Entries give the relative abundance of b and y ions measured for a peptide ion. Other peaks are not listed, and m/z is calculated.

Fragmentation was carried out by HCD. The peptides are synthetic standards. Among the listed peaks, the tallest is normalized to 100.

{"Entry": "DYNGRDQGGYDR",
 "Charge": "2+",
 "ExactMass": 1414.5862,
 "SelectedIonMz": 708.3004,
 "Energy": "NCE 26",
 "mz": [175.12, 279.10, 290.15, 393.14, 567.25, 569.26, 606.26, 650.79, 695.31, 721.29, 810.34, 1126.45, 1241.48],
 "abundance": [26, 1, 1, 1, 3, 1, 4, 100, 34, 33, 4, 3, 22],
 "ann": ["y1+", "b2+", "y2+", "b3+", "y5+", "y10++", "b5+", "y11++", "y6+", "b6+", "y7+", "b10+", "b11+"]}

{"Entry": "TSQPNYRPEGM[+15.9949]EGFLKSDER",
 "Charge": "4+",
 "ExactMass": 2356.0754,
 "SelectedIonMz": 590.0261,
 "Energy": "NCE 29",
 "mz": [175.12, 189.09, 304.16, 317.15, 317.66, 374.20, 476.25, 506.22, 556.27, 610.62, 634.32, 642.80, 648.64, 680.99, 723.67, 752.68, 755.85, 972.45, 1020.98],
 "abundance": [2, 8, 25, 2, 1, 1, 3, 4, 3, 2, 5, 1, 4, 100, 3, 6, 3, 1, 3],
 "ann": ["y1+", "b2+", "y2+", "b3+", "y5++", "y6++", "y8++", "y4+", "y14+++", "y15+++", "y5+", "y11++", "y16+++", "y17+++", "y18+++", "y19+++", "y13++", "y16++", "y17++"]}

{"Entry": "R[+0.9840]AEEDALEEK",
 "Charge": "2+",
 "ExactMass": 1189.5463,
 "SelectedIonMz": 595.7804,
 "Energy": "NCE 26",
 "mz": [147.11, 229.13, 276.16, 358.17, 405.20, 481.72, 487.21, 517.24, 518.28, 589.32, 704.35, 833.39, 915.41, 962.43, 1033.47, 1044.45],
 "abundance": [17, 18, 41, 6, 48, 27, 2, 26, 33, 38, 67, 92, 2, 100, 32, 2],
 "ann": ["y1+", "b2+", "y2+", "b3+", "y3+", "y8++", "b4+", "y9++", "y4+", "y5+", "y6+", "y7+", "b8+", "y8+", "y9+", "b9+"]}

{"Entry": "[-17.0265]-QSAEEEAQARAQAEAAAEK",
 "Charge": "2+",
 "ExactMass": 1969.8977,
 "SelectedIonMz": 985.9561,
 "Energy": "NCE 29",
 "mz": [147.11, 276.16, 347.19, 399.15, 418.23, 489.27, 528.19, 618.31, 657.24, 657.84, 677.31, 689.35, 722.36, 741.83, 777.34, 786.88, 1083.47, 1115.58, 1154.51, 1282.57, 1353.60, 1482.65, 1553.68, 1624.72, 1695.76, 1824.80],
 "abundance": [71, 77, 100, 21, 66, 74, 45, 18, 22, 68, 69, 41, 40, 47, 32, 39, 46, 22, 20, 54, 21, 59, 79, 59, 64, 68],
 "ann": ["y1+", "y2+", "y3+", "b4+", "y4+", "y5+", "b5+", "y6+", "b6+", "y13++", "b13++", "y7+", "y14++", "b14++", "b15++", "y15++", "b10+", "y11+", "b11+", "b12+", "b13+", "b14+", "b15+", "b16+", "b17+", "b18+"]}

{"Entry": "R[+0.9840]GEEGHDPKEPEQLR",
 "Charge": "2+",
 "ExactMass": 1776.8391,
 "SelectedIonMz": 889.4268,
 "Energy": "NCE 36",
 "mz": [175.12, 416.26, 498.78, 624.82, 642.36, 653.33, 717.85, 771.40, 782.31, 802.37, 810.88, 899.49, 996.55, 1111.57, 1248.63, 1305.65],
 "abundance": [7, 7, 1, 1, 36, 5, 4, 7, 1, 3, 25, 3, 100, 11, 2, 3],
 "ann": ["y1+", "y3+", "y8++", "y10++", "y5+", "y11++", "y12++", "y6+", "b7+", "b14++", "y14++", "y7+", "y8+", "y9+", "y10+", "y11+"]}